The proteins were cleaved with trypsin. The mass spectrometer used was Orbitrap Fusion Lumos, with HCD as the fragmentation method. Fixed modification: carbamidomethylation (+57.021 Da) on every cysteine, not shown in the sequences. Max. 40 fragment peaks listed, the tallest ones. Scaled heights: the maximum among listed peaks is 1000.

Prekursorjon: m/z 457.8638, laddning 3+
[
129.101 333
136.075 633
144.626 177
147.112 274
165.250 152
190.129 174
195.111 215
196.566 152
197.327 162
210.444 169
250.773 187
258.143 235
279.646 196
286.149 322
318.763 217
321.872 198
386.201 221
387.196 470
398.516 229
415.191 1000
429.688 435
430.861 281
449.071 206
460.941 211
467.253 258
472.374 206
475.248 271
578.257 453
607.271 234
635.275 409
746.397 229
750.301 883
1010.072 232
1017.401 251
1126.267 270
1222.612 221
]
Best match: REEYGDM(ox)AEQK
Confidence: very high, 99%
PTMs: oxidation on M7 | Monoisotopic mass: 1370.5772 Da | Precursor error: -5.6 ppm | Matched intensity: 51% | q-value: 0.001 | Observed mass: 1370.570 Da | Stretches of unproven order: R1-E2, A8-Q10
What each peak is:
129.10: y1-H2O
136.08: Y immonium
147.11: y1
258.14: y2-NH3
286.15: b2
386.20: y3-H2O
387.20: a3
415.19: b3
475.25: y4
578.26: b4
635.28: b5
750.30: b6